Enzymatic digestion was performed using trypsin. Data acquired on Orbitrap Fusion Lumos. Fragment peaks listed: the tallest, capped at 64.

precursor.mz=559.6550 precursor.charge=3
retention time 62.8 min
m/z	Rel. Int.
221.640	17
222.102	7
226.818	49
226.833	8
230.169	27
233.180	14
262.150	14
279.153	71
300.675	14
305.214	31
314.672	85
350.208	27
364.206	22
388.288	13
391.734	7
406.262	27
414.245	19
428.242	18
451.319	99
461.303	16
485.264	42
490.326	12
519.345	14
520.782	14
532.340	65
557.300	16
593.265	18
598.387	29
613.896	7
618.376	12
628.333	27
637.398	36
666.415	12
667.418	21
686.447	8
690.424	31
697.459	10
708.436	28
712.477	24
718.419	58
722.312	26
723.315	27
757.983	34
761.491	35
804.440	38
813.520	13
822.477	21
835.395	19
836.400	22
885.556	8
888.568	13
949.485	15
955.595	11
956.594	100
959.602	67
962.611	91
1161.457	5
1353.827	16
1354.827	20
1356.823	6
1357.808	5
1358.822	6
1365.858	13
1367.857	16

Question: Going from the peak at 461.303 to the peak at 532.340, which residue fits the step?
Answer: The gap equals 71.037 and corresponds to alanine (A), which has a residue mass of 71.037.

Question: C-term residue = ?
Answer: Lysine [K].

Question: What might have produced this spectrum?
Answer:
* (tmtpro)-VGAWHNAWK(tmtpro)	high

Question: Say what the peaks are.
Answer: intact tag at 305.214 | b5^2 at 428.242 | y1 at 451.319 | b2 at 461.303 | b6^2 at 485.264 | b7^2 at 520.782 | b3 at 532.340 | y2 at 637.398 | y3-H2O at 690.424 | y3 at 708.436 | b4 at 718.419 | y4 at 822.477

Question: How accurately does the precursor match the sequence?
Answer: The expected m/z is 559.6554, making the error -0.7 ppm.

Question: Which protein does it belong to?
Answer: ABC transporter solute-binding protein-amino acid transport (Bd1773, Q6MM70), residues 129 to 137.